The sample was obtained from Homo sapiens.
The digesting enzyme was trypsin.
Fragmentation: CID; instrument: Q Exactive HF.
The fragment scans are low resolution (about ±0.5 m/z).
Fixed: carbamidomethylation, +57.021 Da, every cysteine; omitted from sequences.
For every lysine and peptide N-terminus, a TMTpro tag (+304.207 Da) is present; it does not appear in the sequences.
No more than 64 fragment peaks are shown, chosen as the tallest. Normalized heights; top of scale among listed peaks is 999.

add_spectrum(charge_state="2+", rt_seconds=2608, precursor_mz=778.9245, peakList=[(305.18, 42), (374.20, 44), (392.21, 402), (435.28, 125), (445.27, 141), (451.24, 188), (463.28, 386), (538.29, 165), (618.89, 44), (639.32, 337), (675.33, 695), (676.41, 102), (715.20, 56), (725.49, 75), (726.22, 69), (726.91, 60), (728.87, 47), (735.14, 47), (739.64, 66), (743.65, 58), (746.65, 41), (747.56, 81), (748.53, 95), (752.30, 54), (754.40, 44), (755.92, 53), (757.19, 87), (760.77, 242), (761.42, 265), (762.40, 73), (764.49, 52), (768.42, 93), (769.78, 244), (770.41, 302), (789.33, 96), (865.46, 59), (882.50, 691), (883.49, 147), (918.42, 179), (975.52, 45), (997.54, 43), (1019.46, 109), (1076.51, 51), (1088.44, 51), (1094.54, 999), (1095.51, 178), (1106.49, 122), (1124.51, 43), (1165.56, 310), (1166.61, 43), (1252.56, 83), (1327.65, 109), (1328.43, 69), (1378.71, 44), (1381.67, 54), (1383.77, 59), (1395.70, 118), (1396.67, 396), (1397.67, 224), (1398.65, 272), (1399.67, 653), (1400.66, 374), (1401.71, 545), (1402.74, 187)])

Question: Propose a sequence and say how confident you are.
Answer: SAPDNETSK
Conf.: confident, 99%

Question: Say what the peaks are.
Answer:
451.24	y1 +K
538.29	y2 +S
639.32	y3 +T
768.42	y4 +E
882.50	y5 +N
997.54	y6 +D
1094.54	y7 +P
1165.56	y8 +A
392.21	b1 +S
463.28	b2 +A
675.33	b4 +PD
789.33	b5 +N
918.42	b6 +E
1019.46	b7 +T
1106.49	b8 +S
865.46	y5-NH3
1076.51	y7-H2O
445.27	b2-H2O
1088.44	b8-H2O
435.28	a2
761.42	a5
769.78	parent-H2O++
676.41	b4 isotope
883.49	y5 isotope
1095.51	y7 isotope
1166.61	y8 isotope

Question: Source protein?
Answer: Centrosome and spindle pole-associated protein 1 (CSPP1, Q1MSJ5), residues 385 to 393.

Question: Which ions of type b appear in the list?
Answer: b1, b2, b4, b5, b6, b7 and b8.

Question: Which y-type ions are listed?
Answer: y1, y2, y3, y4, y5, y6, y7 and y8.